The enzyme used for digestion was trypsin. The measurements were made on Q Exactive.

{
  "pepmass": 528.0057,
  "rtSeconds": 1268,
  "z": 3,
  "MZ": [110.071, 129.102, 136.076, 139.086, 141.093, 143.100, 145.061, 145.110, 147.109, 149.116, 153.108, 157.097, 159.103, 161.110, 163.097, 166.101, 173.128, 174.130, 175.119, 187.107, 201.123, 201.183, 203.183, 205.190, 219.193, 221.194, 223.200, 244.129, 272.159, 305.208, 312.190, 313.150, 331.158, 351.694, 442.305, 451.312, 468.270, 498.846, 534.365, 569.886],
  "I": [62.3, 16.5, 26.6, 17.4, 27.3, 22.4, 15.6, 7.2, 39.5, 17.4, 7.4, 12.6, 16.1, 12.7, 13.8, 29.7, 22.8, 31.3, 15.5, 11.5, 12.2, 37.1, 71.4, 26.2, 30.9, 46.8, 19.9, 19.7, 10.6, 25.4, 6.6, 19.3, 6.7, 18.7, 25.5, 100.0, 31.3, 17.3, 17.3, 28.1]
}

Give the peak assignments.
145.061,b2+
244.129,b3+
272.159,internal SLA
305.208,whole tag
313.150,b4-H2O+
331.158,b4+
442.305,y2++
451.312,y1+
498.846,y3++
534.365,y4++
569.886,y5++

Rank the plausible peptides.
SGVSLAALK(itraq8)K(itraq8) (90%)

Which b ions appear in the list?
b2, b3 and b4.

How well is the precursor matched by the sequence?
Computed m/z 528.0098, giving -7.7 ppm error.